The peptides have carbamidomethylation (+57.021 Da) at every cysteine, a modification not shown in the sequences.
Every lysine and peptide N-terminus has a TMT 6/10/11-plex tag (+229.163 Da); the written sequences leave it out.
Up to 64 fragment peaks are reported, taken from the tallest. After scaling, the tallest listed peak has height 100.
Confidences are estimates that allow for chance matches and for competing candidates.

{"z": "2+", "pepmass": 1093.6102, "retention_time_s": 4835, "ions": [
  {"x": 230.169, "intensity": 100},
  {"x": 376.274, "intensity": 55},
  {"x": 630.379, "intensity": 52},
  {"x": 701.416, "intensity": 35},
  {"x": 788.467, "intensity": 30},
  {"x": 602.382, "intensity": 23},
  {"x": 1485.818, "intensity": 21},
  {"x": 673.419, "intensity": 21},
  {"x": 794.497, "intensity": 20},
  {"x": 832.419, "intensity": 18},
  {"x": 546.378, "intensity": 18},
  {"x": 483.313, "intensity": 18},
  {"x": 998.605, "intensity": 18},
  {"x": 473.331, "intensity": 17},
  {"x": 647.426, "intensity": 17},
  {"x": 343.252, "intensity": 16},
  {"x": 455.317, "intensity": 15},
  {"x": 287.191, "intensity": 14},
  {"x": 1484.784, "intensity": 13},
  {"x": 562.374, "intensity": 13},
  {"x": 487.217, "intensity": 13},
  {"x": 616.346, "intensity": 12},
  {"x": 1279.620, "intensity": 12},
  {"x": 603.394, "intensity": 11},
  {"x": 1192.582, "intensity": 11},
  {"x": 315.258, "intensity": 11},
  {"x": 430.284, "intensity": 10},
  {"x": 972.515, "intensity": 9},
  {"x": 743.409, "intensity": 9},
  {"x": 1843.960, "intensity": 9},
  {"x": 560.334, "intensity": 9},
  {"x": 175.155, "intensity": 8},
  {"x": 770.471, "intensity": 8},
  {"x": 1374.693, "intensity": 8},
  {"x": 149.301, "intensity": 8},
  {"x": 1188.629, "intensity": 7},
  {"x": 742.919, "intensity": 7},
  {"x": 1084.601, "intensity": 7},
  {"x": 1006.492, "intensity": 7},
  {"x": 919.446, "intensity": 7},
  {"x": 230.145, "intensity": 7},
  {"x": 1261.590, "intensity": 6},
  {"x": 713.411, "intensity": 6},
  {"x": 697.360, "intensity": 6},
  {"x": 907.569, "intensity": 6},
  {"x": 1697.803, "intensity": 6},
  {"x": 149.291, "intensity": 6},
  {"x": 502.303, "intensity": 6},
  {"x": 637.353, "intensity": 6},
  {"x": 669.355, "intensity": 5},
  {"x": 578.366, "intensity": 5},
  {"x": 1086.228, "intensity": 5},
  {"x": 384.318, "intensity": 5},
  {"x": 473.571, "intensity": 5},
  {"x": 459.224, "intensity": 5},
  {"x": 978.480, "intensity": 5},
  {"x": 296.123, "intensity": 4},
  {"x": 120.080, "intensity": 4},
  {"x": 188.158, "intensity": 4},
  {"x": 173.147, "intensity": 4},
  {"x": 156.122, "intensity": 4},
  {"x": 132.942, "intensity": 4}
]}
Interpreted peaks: 376.274 (y1 +K), 546.378 (y3 +GI), 647.426 (y4 +T), 794.497 (y5 +F), 907.569 (y6 +I), 1843.960 (y16), 343.252 (b1 +L), 430.284 (b2 +S), 616.346 (b4 +GE), 832.419 (b6 +TD), 919.446 (b7 +S), 1006.492 (b8 +S), 1192.582 (b10 +SV), 1279.620 (b11 +S), 1261.590 (b11-H2O), 1374.693 (b12-H2O), 315.258 (a1), 1084.601 (p-H2O²⁺), 120.080 (immonium F), 230.169 (cleaved tag)
Best hit: LSGETDSSSVSIFTGIK
Estimated confidence: 0.90
Calculated monoisotopic mass: 2185.1884 Da
Explained intensity: 43%
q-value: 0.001
Species: Mus musculus
Measured neutral mass: 2185.206 Da

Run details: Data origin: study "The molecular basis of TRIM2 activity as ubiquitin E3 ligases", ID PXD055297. Species listed for the study: Homo sapiens and Mus musculus. Conditions of this sample: method: TMT isobaric labelling, high pH reversed-phase fractionation, nanoLC-MS/MS DDA; fraction: fraction 3. Proteins were proteolysed with trypsin. Fragmentation technique: HCD.